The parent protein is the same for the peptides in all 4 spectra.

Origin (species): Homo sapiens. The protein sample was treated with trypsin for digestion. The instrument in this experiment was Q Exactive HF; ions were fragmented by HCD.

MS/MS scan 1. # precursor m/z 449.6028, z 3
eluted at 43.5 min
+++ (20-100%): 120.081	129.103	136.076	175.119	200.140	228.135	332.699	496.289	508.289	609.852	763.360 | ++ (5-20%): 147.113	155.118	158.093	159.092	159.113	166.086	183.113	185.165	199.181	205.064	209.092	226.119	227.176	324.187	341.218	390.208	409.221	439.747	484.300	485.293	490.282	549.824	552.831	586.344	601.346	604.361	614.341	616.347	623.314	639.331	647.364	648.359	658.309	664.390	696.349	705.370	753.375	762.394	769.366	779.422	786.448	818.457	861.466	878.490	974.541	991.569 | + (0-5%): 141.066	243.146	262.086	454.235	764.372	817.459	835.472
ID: KNILVDYGLRR [almost certain]
Peaks accounted for:
175.119	y1+
664.390	y5+
332.699	y5++
779.422	y6+
390.208	y6++
878.490	y7+
439.747	y7++
991.569	y8+
496.289	y8++
552.831	y9++
609.852	y10++
243.146	b2+
158.093	y1-NH3+
484.300	y4-NH3+
647.364	y5-NH3+
324.187	y5-NH3++
762.394	y6-NH3+
861.466	y7-NH3+
974.541	y8-NH3+
226.119	b2-NH3+
199.181	internal-IL-CO
200.140	internal-NI-CO
227.176	internal-IL
228.135	internal-NI
341.218	internal-NIL
490.282	internal-YGLR
136.076	immonium Y

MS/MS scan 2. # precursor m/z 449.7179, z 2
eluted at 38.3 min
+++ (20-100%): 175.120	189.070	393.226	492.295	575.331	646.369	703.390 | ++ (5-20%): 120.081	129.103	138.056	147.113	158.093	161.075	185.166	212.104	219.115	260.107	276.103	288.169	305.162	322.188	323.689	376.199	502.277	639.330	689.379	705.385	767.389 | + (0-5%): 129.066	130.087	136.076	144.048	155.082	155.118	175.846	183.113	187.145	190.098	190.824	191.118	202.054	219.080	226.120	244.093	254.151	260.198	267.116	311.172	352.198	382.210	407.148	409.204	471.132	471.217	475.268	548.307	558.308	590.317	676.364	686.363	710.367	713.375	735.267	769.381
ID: MGAM(ox)VAFR [almost certain]
Peaks accounted for:
175.120	y1+
322.188	y2+
393.226	y3+
492.295	y4+
639.330	y5+
710.367	y6+
767.389	y7+
189.070	b2+
260.107	b3+
158.093	y1-NH3+
305.162	y2-NH3+
376.199	y3-NH3+
475.268	y4-NH3+
575.331	y5-CH4SO+
646.369	y6-CH4SO+
703.390	y7-CH4SO+
161.075	a2+
129.066	internal-GA
191.118	internal-AF-CO
219.080	internal-AM(ox)
219.115	internal-AF
276.103	internal-GAM(ox)
120.081	immonium F

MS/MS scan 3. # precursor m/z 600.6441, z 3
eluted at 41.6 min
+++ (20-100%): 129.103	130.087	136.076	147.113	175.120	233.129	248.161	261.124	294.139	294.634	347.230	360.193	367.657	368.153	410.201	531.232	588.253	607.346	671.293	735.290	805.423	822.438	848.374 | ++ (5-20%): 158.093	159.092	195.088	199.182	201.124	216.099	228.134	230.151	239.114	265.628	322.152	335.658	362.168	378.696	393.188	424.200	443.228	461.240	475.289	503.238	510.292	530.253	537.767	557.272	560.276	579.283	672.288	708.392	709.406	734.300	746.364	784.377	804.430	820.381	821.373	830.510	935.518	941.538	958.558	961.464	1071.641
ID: QGPQHGM(ox)LINTPYVTK [almost certain]
Peaks accounted for:
147.113	y1+
248.161	y2+
347.230	y3+
510.292	y4+
607.346	y5+
708.392	y6+
822.438	y7+
935.518	y8+
129.103	y1-H2O+
130.087	y1-NH3+
230.151	y2-H2O+
804.430	y7-H2O+
393.188	b4-H2O+
530.253	b5-H2O+
531.232	b5-NH3+
265.628	b5-H2O++
588.253	b6-NH3+
294.139	b6-H2O++
294.634	b6-NH3++
734.300	b7-H2O+
735.290	b7-NH3+
367.657	b7-H2O++
848.374	b8-NH3+
424.200	b8-H2O++
961.464	b9-NH3+
537.767	b10-H2O++
158.093	a2+
195.088	internal-HG
201.124	internal-VT
216.099	internal-NT
228.134	internal-IN
233.129	internal-PY-CO
261.124	internal-PY
360.193	internal-PYV
461.240	internal-TPYV
136.076	immonium Y

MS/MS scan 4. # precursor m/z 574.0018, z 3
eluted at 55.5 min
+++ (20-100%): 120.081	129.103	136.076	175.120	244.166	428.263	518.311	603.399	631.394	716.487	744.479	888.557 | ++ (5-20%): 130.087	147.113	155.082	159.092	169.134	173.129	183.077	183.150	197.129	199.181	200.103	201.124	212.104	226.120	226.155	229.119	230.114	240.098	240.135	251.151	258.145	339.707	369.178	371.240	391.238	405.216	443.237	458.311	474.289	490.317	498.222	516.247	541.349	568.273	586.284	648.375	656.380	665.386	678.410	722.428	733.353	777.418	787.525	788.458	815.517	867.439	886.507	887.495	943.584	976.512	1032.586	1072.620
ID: RITFLIAQEKEFPK [almost certain]
Peaks accounted for:
147.113	y1+
244.166	y2+
391.238	y3+
648.375	y5+
777.418	y6+
976.512	y8+
371.240	b3+
518.311	b4+
631.394	b5+
744.479	b6+
815.517	b7+
943.584	b8+
1072.620	b9+
665.386	b11++
129.103	y1-H2O+
130.087	y1-NH3+
226.155	y2-H2O+
656.380	b11-H2O++
490.317	a4+
603.399	a5+
716.487	a6+
787.525	a7+
200.103	internal-AQ
240.135	internal-EK-H2O
258.145	internal-EK
405.216	internal-KEF
120.081	immonium F

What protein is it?
Acetyl-CoA carboxylase 2 (ACACB, O00763).